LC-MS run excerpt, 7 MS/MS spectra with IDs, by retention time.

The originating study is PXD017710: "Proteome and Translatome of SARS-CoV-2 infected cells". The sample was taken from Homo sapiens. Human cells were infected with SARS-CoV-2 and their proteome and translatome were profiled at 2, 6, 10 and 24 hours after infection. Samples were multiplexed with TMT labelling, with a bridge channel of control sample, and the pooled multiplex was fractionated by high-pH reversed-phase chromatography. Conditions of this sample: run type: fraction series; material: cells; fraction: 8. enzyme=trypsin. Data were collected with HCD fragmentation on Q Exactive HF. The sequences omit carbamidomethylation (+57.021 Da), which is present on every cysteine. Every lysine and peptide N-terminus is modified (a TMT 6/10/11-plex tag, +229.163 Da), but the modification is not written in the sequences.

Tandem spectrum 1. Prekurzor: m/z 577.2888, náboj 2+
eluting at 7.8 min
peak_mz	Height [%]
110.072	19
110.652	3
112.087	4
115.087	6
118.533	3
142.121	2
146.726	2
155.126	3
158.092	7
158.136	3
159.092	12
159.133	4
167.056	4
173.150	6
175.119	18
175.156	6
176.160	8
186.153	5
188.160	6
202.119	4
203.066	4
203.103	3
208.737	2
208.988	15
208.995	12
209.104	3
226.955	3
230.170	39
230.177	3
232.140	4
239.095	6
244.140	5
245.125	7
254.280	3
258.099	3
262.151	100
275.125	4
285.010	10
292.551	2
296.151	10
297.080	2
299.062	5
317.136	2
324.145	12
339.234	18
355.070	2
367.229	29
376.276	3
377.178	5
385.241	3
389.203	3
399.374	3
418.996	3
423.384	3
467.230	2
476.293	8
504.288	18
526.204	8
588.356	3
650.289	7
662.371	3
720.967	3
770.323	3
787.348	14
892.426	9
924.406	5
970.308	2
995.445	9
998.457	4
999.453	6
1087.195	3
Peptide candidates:
* HHWSDSR (confidence 95%)
Fragment annotation:
Imm-H 110.072
Imm-R-NH3 112.087
y1-NH3 158.092
Imm-W 159.092
y1 175.119
internal SD 203.066
whole tag 230.170
y2-H2O 244.140
y2-NH3 245.125
y2 262.151
internal HW-CO 296.151
y5-NH3²⁺ 317.136
internal HW 324.145
a1 339.234
b1 367.229
y3 377.178
b4²⁺ 389.203
a2 476.293
b2 504.288
internal HWSD 526.204
y5 650.289
a3 662.371
y6-NH3 770.323
y6 787.348
b5 892.426

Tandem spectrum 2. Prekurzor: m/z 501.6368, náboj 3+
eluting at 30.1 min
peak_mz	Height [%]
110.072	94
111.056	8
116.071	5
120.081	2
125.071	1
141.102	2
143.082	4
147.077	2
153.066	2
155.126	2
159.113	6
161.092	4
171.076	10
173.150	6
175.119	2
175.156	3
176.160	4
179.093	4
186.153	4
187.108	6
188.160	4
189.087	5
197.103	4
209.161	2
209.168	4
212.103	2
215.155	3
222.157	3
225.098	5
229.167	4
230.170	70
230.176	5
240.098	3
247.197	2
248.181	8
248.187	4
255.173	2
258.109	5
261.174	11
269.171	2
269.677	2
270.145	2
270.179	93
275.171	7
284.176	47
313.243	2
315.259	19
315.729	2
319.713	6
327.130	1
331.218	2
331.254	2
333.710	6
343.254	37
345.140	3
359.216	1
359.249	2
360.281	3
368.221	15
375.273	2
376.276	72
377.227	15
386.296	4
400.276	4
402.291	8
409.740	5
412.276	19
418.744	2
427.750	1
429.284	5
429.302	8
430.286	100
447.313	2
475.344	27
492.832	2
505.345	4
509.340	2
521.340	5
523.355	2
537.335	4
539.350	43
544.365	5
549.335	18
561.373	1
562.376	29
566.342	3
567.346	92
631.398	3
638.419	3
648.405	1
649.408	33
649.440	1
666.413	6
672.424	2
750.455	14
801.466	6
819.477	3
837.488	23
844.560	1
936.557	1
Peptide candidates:
* ISHVSTSSVK (confidence 99%)
Fragment annotation:
Imm-H 110.072
internal VS-CO 159.113
internal ST-CO 161.092
internal ST-H2O 171.076
internal VS 187.108
internal ST 189.087
internal SH-CO 197.103
internal SH 225.098
whole tag 230.170
b3-H2O²⁺ 275.171
b3²⁺ 284.176
a1 315.259
b4²⁺ 333.710
b1 343.254
y1-NH3 359.249
b5-H2O²⁺ 368.221
y1 376.276
b5²⁺ 377.227
a2 402.291
b2-H2O 412.276
b6-H2O²⁺ 418.744
b6²⁺ 427.750
b2 430.286
y2 475.344
a3 539.350
y3-H2O 544.365
b3-H2O 549.335
y3 562.376
b3 567.346
y4-H2O 631.398
a4 638.419
b4-H2O 648.405
y4 649.408
b4 666.413
y5 750.455
y6-H2O 819.477
y6 837.488
y7 936.557

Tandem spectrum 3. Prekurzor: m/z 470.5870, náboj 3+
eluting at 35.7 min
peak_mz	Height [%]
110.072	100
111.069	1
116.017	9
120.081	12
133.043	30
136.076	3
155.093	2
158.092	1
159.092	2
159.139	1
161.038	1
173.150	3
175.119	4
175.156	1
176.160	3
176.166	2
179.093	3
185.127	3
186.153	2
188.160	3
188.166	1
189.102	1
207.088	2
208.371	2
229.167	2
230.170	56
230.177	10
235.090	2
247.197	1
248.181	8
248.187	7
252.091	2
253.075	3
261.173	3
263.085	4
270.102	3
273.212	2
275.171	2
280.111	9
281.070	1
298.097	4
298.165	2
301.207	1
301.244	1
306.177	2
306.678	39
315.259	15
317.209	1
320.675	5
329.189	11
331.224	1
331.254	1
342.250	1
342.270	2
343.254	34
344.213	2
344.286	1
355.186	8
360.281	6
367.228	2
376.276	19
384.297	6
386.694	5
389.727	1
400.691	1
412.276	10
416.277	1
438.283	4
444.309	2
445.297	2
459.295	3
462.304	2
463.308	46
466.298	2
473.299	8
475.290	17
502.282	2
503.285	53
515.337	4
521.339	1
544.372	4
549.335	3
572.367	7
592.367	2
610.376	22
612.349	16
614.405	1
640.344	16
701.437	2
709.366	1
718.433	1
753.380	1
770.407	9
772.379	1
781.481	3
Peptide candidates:
* ICHCFSK (confidence 99%)
Fragment annotation:
Imm-H 110.072
Imm-F 120.081
Imm-C(cam) 133.043
whole tag 230.170
internal CH-CO 270.102
internal CH 298.097
a1 315.259
b3²⁺ 320.675
b1 343.254
y1 376.276
b4²⁺ 400.691
y2-H2O 445.297
y2 463.308
a2 475.290
b2 503.285
y3-H2O 592.367
y3 610.376
a3 612.349
b3 640.344
y4-NH3 753.380
y4 770.407

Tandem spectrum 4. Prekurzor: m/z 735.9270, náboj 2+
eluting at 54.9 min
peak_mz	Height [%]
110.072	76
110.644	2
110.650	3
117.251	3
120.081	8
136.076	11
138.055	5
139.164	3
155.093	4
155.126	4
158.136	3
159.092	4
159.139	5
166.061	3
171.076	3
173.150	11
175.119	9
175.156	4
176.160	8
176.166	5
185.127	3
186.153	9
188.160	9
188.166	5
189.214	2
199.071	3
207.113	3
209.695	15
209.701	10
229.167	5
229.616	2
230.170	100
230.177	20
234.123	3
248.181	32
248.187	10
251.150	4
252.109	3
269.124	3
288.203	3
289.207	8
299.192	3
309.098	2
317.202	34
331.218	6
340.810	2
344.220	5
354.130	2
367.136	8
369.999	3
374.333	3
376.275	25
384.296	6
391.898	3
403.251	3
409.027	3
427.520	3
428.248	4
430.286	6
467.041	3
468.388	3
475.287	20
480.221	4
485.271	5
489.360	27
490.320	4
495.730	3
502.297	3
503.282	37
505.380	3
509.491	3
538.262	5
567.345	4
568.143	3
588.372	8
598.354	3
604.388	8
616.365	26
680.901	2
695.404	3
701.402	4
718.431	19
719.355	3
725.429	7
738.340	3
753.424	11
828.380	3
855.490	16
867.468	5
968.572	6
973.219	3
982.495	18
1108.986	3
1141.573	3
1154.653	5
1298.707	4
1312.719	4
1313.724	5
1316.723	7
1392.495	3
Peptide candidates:
* SWLHNDLK (confidence 99%)
Fragment annotation:
Imm-H 110.072
Imm-W 159.092
whole tag 230.170
internal LH 251.150
internal HN 252.109
a1 289.207
b1 317.202
internal HND 367.136
y1 376.275
y5²⁺ 428.248
a2 475.287
internal LHND 480.221
b2-H2O 485.271
y2 489.360
b2 503.282
a3 588.372
b3-H2O 598.354
y3 604.388
b3 616.365
y4-NH3 701.402
y4 718.431
a4 725.429
b4 753.424
y5 855.490
b5 867.468
y6 968.572
b6 982.495
y7 1154.653

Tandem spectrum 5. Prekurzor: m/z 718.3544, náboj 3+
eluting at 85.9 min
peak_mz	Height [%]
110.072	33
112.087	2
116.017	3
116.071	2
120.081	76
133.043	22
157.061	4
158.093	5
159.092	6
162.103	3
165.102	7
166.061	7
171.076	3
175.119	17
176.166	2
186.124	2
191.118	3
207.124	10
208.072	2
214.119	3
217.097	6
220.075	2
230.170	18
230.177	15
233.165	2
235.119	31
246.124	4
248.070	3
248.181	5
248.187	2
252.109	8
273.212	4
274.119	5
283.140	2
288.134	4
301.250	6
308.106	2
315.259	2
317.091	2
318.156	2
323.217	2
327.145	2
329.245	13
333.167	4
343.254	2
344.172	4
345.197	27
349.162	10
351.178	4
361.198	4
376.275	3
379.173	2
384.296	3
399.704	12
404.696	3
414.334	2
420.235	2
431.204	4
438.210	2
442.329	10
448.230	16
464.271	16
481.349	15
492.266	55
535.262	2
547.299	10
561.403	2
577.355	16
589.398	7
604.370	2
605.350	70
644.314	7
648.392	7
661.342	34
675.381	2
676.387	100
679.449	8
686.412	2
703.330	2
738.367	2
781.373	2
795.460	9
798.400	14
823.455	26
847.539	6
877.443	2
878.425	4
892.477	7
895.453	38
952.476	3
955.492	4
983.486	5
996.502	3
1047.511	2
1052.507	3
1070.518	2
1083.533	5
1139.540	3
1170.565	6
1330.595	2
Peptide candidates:
* DFIAFCSSTPHNVSWR (confidence 99%)
Fragment annotation:
Imm-H 110.072
Imm-R-NH3 112.087
Imm-F 120.081
Imm-C(cam) 133.043
y1-NH3 158.093
Imm-W 159.092
y1 175.119
internal NV-CO 186.124
internal PH-CO 207.124
internal NV 214.119
internal CS-CO 220.075
whole tag 230.170
internal PH 235.119
internal SW-CO 246.124
internal CS 248.070
internal HN 252.109
internal SW 274.119
internal FC 308.106
y2-NH3 344.172
b1 345.197
internal PHN 349.162
internal HNV 351.178
y2 361.198
y6²⁺ 399.704
y3-NH3 431.204
internal HNVS 438.210
y3 448.230
a2 464.271
b2 492.266
internal PHNVS 535.262
y4 547.299
a3 577.355
b3 605.350
y5-NH3 644.314
a4 648.392
y5 661.342
b4 676.387
y6-NH3 781.373
a5 795.460
y6 798.400
b5 823.455
y7-H2O 877.443
y7-NH3 878.425
y7 895.453
a6 955.492
b6 983.486
y8 996.502
b7-H2O 1052.507
b7 1070.518
y9 1083.533
b8-H2O 1139.540
y10 1170.565
y11 1330.595

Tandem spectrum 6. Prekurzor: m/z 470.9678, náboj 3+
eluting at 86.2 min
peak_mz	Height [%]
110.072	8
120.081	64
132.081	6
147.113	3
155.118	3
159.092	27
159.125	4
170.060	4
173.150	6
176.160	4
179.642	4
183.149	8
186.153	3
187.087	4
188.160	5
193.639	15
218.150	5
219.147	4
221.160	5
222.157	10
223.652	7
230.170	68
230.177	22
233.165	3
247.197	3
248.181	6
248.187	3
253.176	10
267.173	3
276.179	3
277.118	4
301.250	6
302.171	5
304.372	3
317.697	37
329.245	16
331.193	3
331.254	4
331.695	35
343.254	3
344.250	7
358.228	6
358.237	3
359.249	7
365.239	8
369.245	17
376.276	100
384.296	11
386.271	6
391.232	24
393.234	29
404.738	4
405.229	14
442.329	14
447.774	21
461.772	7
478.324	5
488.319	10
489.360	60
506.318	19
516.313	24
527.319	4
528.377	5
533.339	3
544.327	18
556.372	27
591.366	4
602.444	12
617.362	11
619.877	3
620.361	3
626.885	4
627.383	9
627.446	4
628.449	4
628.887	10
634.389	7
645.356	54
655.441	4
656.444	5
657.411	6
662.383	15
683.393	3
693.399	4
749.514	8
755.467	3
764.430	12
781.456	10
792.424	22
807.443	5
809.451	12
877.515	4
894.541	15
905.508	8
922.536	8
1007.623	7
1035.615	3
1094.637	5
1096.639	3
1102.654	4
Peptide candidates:
* RFEFLLK (confidence 99%)
Fragment annotation:
Imm-F 120.081
b1²⁺ 193.639
whole tag 230.170
b2²⁺ 267.173
internal FE 277.118
b3²⁺ 331.695
y1-NH3 359.249
y1 376.276
b1 386.271
b4²⁺ 405.229
b5²⁺ 461.772
y2 489.360
b2-NH3 516.313
b2 533.339
y3 602.444
a3 634.389
b3-NH3 645.356
b3 662.383
y4 749.514
a4 781.456
b4-NH3 792.424
b4 809.451
a5 894.541
b5-NH3 905.508
b5 922.536
a6 1007.623
b6 1035.615

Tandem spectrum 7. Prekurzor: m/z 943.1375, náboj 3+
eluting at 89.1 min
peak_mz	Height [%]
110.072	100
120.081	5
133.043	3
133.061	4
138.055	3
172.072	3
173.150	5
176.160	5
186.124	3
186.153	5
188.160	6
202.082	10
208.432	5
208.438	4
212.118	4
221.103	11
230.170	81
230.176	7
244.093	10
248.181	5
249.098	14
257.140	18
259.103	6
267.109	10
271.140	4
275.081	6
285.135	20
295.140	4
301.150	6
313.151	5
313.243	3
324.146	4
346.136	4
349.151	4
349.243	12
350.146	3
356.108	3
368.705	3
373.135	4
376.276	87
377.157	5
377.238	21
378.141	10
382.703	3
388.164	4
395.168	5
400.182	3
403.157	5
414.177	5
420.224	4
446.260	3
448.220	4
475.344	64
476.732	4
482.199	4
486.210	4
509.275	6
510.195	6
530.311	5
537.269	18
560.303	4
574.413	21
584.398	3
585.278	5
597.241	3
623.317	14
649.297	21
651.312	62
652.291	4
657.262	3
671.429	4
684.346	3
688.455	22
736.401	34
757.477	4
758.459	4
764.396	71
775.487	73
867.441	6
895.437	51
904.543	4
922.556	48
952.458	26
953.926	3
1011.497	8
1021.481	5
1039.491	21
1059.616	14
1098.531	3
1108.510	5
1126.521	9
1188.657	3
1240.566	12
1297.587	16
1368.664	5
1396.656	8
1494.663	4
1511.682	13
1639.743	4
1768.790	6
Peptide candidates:
* FCNIMGSSNGVDQEHFSNVVK (confidence 99%)
Fragment annotation:
Imm-H 110.072
Imm-F 120.081
Imm-C(cam) 133.043
internal NG 172.072
internal SN 202.082
whole tag 230.170
internal DQ 244.093
internal EH-H2O 249.098
internal HF-CO 257.140
internal SNG 259.103
internal EH 267.109
internal NGV 271.140
internal CN 275.081
internal HF 285.135
internal SNV 301.150
internal GSSN 346.136
internal FSN 349.151
a1 349.243
internal DQE 373.135
y1 376.276
internal QEH-H2O 377.157
b1 377.238
internal CNI 388.164
internal QEH 395.168
internal GVDQ 400.182
internal EHF 414.177
internal FSNV 448.220
y2 475.344
internal HFSN 486.210
a2 509.275
internal DQEH 510.195
y7²⁺ 530.311
b2 537.269
y3 574.413
a3 623.317
b3 651.312
y4-NH3 671.429
y4 688.455
a4 736.401
y5-H2O 757.477
y5-NH3 758.459
b4 764.396
y5 775.487
a5 867.441
b5 895.437
y6-H2O 904.543
y6 922.556
b6 952.458
a7 1011.497
b7-H2O 1021.481
b7 1039.491
y7 1059.616
a8 1098.531
b8-H2O 1108.510
b8 1126.521
y8 1188.657
b9 1240.566
b10 1297.587
a11 1368.664
b11 1396.656
b12-NH3 1494.663
b12 1511.682
b13 1639.743
b14 1768.790